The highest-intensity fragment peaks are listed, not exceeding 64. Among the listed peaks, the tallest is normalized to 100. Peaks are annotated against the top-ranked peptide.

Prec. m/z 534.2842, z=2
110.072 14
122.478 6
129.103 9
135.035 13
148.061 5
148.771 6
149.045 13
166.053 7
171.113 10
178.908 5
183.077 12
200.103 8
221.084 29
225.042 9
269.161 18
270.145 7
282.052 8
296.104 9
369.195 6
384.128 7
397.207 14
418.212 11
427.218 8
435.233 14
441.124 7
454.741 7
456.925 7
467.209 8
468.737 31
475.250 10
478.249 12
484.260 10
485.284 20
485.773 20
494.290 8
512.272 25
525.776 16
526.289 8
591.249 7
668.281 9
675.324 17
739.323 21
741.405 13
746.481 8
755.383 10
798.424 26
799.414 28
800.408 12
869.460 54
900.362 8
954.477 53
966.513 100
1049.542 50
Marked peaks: y(2) (269.161), y(6) (741.405), y(7) (798.424), y(8) (869.460), y(8)²⁺ (435.233), y(9) (966.513), b(3) (270.145), b(8) (799.414), b(9)²⁺ (468.737), y(9)-NH3²⁺ (475.250), a(2) (171.113), parent-NH3²⁺ (525.776), immonium H (110.072)
Leading candidate: TPAGSRTQHL
How sure: 99%
Alternatives: -
PTMs: none
Formula: C44H74N16O15
Calculated monoisotopic mass: 1066.5520 Da
Precursor error: +1.8 ppm
Bond coverage: 6 of 9
Protein match: Protein TANC1 (TANC1, Q9C0D5)
Protein positions: 1573-1582
Neutral mass: 1066.554 Da

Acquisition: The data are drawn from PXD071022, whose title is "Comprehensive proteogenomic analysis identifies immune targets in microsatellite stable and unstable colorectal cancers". Source organism: Homo sapiens. Conditions of this sample: material: primary tumor tissue (colon); clinical group: colorectal adenocarcinoma; extract: HLA class I peptides (W6/32 immunoprecipitation). No digest: the peptides were measured without adding a protease. The instrument in this experiment was Orbitrap Ascend.